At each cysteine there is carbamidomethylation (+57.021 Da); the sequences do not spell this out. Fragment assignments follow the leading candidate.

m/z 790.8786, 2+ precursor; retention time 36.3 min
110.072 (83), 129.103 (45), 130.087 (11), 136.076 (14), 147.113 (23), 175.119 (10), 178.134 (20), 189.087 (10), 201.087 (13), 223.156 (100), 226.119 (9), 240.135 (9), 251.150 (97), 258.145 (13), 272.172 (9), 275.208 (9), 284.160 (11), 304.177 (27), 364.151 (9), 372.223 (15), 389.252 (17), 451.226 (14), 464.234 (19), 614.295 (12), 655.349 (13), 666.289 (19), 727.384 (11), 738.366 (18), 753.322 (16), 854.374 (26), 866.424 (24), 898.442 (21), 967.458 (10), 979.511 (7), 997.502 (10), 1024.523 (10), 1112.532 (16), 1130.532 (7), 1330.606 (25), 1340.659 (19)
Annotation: 223.156 is a2 | 251.150 is b2 | 110.072 is immonium H | 129.103 is y1-H2O | 304.177 is b3-H2O | 854.374 is y8 | 1330.606 is y12 | 147.113 is y1 | 666.289 is y6 | 464.234 is y4 | 1112.532 is y10-H2O | 753.322 is y7 | 451.226 is b4 | 136.076 is immonium Y | 258.145 is y2-H2O | 201.087 is internal-AE | 614.295 is b5 | 130.087 is y1-NH3 | 727.384 is b6 | 967.458 is y9 | 189.087 is internal-TS | 364.151 is internal-AEY | 1130.532 is y10
Sequence: HLAEYITSSDTSEK (99%)
Calculated monoisotopic mass: 1579.7366 Da
Mass error: +3.8 ppm
Share of listed intensity explained: 73%
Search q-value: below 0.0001
Measured neutral mass: 1579.743 Da

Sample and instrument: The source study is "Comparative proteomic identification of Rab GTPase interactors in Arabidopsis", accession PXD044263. Sample: Arabidopsis thaliana. Experimental condition: strain: Col-0; material: roots; treatment: naphthyl acetic acid; dose: 5 µM; time: 3 days after treatment (17 days growth); medium: 0.3x Murashige and Skoog, 1% sucrose, liquid; extract: anti-GFP co-immunoprecipitation of crosslinked microsomes. Digestion: trypsin. Spectra were acquired on Q Exactive.